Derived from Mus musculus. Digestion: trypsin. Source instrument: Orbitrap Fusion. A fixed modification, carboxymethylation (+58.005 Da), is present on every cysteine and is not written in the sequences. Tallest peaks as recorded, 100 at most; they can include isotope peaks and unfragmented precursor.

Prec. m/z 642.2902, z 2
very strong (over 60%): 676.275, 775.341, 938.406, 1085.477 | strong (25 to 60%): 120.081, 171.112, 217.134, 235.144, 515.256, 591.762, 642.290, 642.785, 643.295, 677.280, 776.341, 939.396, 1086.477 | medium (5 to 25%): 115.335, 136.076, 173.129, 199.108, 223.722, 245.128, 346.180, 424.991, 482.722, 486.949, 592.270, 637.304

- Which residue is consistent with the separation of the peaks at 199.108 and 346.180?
  The spacing comes out at 147.072. That corresponds to phenylalanine (F), residue mass 147.068.

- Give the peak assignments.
  515.256 y5, 676.275 y6 +C, 775.341 y7 +V, 938.406 y8 +Y, 1085.477 y9 +F, 591.762 y10^2+ +P, 199.108 b2 +TP, 346.180 b3 +F, 171.112 a2, 642.290 prec^2+, 217.134 int(PF-CO), 245.128 int(PF), 120.081 imm(F), 136.076 imm(Y), 642.785 prec^2+ isotope, 677.280 y6 isotope, 776.341 y7 isotope, 1086.477 y9 isotope

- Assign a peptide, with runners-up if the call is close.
  TPFYVCPGEGR, 0.99

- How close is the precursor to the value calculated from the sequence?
  +0.5 ppm, based on a calculated m/z of 642.2899.

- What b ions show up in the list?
  b2 and b3.

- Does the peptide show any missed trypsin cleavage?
  There are none.